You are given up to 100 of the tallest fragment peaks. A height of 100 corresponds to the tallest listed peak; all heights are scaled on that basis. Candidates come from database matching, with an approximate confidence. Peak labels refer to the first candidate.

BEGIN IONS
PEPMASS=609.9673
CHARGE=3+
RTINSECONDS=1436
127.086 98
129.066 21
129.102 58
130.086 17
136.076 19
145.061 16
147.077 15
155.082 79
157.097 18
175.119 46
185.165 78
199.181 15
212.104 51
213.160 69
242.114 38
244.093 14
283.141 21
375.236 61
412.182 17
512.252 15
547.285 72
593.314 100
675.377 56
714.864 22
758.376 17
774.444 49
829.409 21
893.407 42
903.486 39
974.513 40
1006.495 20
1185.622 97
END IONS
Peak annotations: 127.086: a2; 129.066: AG internal; 155.082: b2; 175.119: y1; 212.104: PN internal; 242.114: b3; 244.093: GGE internal; 283.141: PNA internal; 375.236: y3; 412.182: EPNA internal; 547.285: y5; 593.314: y11²⁺; 675.377: y6; 714.864: y14²⁺; 774.444: y7; 903.486: y8; 974.513: y9; 1185.622: y11
Peptide matches: {"GPSSAGGEPNAEVKGDVTR": 0.98}
Calculated monoisotopic mass: 1826.8759 Da
Backbone bonds with an ion: 11 of 18
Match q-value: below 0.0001
Protein's organism: Toxoplasma gondii
Stretches of unproven order: G1-P2, S4-A5, G6-E8, P9-N10, G15-D16, V17-T18

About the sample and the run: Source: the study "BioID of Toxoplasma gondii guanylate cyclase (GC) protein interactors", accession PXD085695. The sample derives from Toxoplasma gondii RH. Sample conditions: strain: RH; material: tachyzoites (purified from human foreskin fibroblasts); treatment: biotin 160 µM; time: 18 h; medium: D10 medium on human foreskin fibroblasts; extract: streptavidin pull-down of biotinylated proteins, on-bead trypsin digest. Proteins were subjected to digestion with trypsin. Measurements were performed with Q Exactive as the instrument.